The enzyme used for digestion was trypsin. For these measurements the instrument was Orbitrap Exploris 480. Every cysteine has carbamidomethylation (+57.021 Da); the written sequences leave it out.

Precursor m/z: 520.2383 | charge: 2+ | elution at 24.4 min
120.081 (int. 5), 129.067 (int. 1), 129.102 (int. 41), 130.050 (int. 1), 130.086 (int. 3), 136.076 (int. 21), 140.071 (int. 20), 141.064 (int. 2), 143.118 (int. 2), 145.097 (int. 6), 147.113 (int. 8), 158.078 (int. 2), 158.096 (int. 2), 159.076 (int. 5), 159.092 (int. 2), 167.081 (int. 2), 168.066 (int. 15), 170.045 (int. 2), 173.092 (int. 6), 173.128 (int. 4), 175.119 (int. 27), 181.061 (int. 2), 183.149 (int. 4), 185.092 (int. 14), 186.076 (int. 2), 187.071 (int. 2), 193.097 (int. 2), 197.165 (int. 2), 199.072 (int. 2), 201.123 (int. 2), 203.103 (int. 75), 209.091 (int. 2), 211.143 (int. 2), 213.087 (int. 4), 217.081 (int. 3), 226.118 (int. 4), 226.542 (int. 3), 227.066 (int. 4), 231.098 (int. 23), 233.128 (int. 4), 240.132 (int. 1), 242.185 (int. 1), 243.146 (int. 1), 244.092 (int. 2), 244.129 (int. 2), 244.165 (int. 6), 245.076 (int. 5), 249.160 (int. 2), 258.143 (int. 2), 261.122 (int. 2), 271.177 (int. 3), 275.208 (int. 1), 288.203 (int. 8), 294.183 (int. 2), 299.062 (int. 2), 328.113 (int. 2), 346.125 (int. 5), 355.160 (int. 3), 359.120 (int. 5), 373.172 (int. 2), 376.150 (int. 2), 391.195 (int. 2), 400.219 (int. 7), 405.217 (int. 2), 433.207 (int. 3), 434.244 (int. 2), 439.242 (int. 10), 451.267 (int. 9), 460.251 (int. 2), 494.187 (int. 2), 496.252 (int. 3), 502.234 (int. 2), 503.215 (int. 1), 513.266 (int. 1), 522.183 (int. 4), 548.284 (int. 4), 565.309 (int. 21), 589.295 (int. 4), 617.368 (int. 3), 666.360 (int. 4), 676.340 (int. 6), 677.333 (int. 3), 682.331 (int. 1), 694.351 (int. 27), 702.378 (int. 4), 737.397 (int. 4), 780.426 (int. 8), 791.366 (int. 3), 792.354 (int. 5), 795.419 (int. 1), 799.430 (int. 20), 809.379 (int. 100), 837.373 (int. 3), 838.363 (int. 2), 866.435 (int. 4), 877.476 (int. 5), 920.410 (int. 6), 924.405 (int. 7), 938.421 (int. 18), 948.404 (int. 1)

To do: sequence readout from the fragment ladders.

Charge 2+ and m/z 520.2383 put the neutral mass of the precursor at 1038.462 Da.

y ladder, starting at 19.018 for water plus a proton, read from the C-terminus:
y1 175.119: +156.101 = R
y2 288.203: +113.084 = L/I
y3 451.267: +163.064 = Y
y4 565.309: +114.042 = N
y5 694.351: +129.042 = E
y6 809.379: +115.028 = D
y7 938.421: +129.042 = E
Beyond the last y ion, up to the whole peptide (MH+): 101.05 = T

b series, read from the N-terminus, starting from a proton (1.007):
b2 231.098: +230.091 = a gap, perhaps E + T, or M + V
b3 346.125: +115.027 = D

For the matched peptide, TEDENYIR, the calculated mass is 1038.462 Da. Telling L from I takes more than these masses.

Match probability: 99%
Annotation:
* 136.076 = Imm-Y
* 175.119 = y1
* 203.103 = a2
* 213.087 = b2-H2O
* 217.081 = int. ED-CO
* 227.066 = int. ED-H2O
* 231.098 = b2
* 244.092 = int. EN
* 245.076 = int. ED
* 271.177 = y2-NH3
* 288.203 = y2
* 328.113 = b3-H2O
* 346.125 = b3
* 359.120 = int. DEN
* 391.195 = int. NYI
* 434.244 = y3-NH3
* 451.267 = y3
* 522.183 = int. DENY
* 548.284 = y4-NH3
* 565.309 = y4
* 676.340 = y5-H2O
* 694.351 = y5
* 791.366 = y6-H2O
* 792.354 = y6-NH3
* 809.379 = y6
* 920.410 = y7-H2O
* 938.421 = y7